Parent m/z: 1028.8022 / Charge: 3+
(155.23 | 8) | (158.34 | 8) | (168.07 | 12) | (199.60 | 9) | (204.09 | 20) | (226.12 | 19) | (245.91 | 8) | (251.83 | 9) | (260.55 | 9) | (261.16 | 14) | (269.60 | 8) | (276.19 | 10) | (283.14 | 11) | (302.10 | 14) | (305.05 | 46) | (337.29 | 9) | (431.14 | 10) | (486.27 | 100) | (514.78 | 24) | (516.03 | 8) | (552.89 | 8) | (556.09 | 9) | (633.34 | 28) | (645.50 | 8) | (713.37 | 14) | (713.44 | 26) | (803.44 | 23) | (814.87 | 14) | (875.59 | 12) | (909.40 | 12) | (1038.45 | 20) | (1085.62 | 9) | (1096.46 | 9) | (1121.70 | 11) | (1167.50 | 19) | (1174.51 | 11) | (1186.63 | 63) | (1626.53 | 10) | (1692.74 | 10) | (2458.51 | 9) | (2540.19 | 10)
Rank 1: GELEHSQQEEDGEEAMVGTPQGLFPQGGK - 90%
Modified residues: none
Molecular formula: C129H198N36O50S
Error: +2.3 ppm
Bonds covered: 9 of 28
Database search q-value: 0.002
From protein: Chromogranin-A (Chga, P26339)
Residues: 303-331
Protein's organism: Mus musculus
Precursor neutral mass: 3083.385 Da
Order not fixed by the main ion series: G1-Q8, D11-V17, G18-T19, P20-Q21, G22-L23, P25-Q26, G27-K29
Peak labels: 226.12 is int PQ, 261.16 is y3, 283.14 is int PQG, 302.10 is int EDG, 431.14 is int EEDG, 486.27 is y5, 514.78 is y10(2+), 633.34 is y6, 803.44 is y8, 909.40 is b8, 1038.45 is b9, 1167.50 is b10, 1186.63 is y12

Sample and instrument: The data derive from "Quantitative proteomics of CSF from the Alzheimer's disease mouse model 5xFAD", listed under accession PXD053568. Sample origin: Mus musculus. Experimental condition: material: cerebrospinal fluid. The proteins underwent trypsin digestion. Setup: Q Exactive HF, HCD.